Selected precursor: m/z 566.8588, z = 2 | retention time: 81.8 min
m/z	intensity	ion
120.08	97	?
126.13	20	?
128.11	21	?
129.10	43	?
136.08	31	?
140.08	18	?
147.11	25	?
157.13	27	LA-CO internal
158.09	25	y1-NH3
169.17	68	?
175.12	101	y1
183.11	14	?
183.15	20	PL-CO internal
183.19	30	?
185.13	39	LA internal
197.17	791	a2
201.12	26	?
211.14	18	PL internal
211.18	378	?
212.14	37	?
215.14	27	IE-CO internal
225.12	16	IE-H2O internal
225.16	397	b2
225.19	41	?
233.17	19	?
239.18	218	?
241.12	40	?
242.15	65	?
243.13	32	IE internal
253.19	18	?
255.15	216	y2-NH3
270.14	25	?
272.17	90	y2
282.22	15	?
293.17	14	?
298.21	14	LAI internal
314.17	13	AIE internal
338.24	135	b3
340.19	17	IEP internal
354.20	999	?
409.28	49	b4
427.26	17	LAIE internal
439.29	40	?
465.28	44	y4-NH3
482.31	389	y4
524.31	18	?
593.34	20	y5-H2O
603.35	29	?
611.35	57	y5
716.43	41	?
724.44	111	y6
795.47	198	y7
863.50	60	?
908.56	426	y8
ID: [+26.0157]-VVLAIEPLPR
Match confidence: 0.85
Also possible: other (prob. 0.15)
Modified residues: an acetaldehyde adduct on the N-terminus; Calculated monoisotopic mass: 1131.7016 Da; Error: +1.3 ppm; Share of listed intensity explained: 57%; Bonds covered: 7 of 9; Protein match: Elongation factor G (TDE_0947, Q73P52); Residues: 501-510; Taxon: Treponema denticola

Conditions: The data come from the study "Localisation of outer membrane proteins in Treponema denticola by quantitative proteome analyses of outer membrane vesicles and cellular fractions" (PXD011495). Taxon: Treponema denticola ATCC 35405. Conditions of this sample: strain: ATCC 35405. Proteolytic enzyme: trypsin. Spectra were acquired by HCD fragmentation; the instrument was Q Exactive.